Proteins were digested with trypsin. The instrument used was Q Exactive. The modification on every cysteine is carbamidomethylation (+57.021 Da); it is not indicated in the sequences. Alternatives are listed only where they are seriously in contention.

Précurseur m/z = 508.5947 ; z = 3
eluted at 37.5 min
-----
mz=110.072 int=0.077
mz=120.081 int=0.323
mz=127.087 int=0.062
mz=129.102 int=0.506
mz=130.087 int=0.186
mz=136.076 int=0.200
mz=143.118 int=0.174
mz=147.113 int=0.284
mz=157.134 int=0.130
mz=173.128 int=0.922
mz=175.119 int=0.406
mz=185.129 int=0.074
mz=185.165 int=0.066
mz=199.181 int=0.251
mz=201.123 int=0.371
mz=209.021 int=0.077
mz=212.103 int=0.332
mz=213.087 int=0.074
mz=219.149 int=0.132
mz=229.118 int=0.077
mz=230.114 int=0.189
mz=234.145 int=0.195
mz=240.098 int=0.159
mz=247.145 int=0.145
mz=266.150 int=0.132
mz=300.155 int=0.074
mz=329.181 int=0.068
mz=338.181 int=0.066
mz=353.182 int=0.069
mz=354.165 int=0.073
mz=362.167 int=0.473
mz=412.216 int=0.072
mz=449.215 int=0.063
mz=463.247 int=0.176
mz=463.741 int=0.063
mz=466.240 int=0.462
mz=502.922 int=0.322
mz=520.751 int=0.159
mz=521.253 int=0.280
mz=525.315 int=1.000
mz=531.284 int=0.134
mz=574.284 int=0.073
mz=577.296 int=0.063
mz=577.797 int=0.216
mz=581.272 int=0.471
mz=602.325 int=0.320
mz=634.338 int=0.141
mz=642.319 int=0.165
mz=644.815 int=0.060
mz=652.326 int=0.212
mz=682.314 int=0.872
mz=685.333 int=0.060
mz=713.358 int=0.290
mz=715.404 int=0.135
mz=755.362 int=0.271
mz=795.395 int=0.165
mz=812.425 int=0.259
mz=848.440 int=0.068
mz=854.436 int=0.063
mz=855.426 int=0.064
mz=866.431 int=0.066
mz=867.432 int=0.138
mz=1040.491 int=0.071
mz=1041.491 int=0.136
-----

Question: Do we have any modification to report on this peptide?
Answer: None to report.

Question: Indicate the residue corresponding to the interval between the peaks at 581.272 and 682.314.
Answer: The difference is 101.042, which corresponds to threonine (T), residue mass 101.048.

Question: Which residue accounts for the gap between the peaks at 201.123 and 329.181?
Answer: A residue mass of 128.059, that of glutamine (Q), matches the observed gap of 128.058.

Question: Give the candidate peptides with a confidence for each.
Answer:
1. TVQTVEALTDQYR (prob. 99%)

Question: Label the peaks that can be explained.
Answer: 136.076 is imm. Y, 173.128 is a2+, 175.119 is y1+, 201.123 is b2+, 300.155 is int. VEA, 329.181 is b3+, 338.181 is y2+, 412.216 is b4-H2O+, 449.215 is y3-NH3+, 466.240 is y3+, 502.922 is prec-NH3+++, 581.272 is y4+, 682.314 is y5+, 795.395 is y6+, 866.431 is y7+

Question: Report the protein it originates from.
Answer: Phosphohistidine phosphatase (VL15_00010, A0A0J5XLL8, Burkholderia cepacia), residues 57 to 69; number of other genes with the same peptide: 10.

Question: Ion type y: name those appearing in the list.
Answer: y1, y2, y3, y4, y5, y6 and y7.